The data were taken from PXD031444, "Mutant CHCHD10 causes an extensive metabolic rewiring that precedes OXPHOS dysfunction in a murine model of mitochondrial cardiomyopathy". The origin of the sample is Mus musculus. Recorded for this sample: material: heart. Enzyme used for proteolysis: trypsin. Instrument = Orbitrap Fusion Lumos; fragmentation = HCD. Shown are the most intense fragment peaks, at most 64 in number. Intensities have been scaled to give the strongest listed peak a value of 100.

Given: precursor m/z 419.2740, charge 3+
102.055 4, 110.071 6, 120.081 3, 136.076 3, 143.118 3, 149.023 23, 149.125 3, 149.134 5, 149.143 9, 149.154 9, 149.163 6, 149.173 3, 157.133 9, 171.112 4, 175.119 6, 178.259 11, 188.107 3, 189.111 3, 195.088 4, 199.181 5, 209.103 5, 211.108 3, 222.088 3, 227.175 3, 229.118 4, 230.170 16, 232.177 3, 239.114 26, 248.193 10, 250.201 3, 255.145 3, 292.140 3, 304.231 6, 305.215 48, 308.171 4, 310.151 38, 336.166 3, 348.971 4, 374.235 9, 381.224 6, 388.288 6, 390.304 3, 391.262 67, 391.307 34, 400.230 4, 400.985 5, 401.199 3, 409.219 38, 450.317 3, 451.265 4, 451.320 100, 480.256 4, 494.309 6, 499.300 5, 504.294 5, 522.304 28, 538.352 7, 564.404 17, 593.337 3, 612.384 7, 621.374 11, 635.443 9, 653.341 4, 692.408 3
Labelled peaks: y(1) at 451.320 | y(2) at 564.404 | y(3) at 635.443 | b(2) at 239.114 | b(3) at 310.151 | b(4) at 409.219 | b(5) at 522.304 | b(6) at 621.374 | b(7) at 692.408 | b(3)-H2O at 292.140 | b(5)-H2O at 504.294 | a(4) at 381.224 | a(5) at 494.309 | AV-CO internal at 143.118 | AV internal at 171.112 | HA internal at 209.103 | HAV internal at 308.171 | Imm-H at 110.071 | intact tag at 305.215
Assignment: THAVLVALK(+304.21) [very strong, 99%]
Mods: a TMTpro tag on K9 | Theoretical neutral mass: 1254.7984 Da | Precursor error: +1.4 ppm | Explained intensity: 52% | Cleavages seen: 7 of 8 | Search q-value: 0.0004 | Observed mass: 1254.800 Da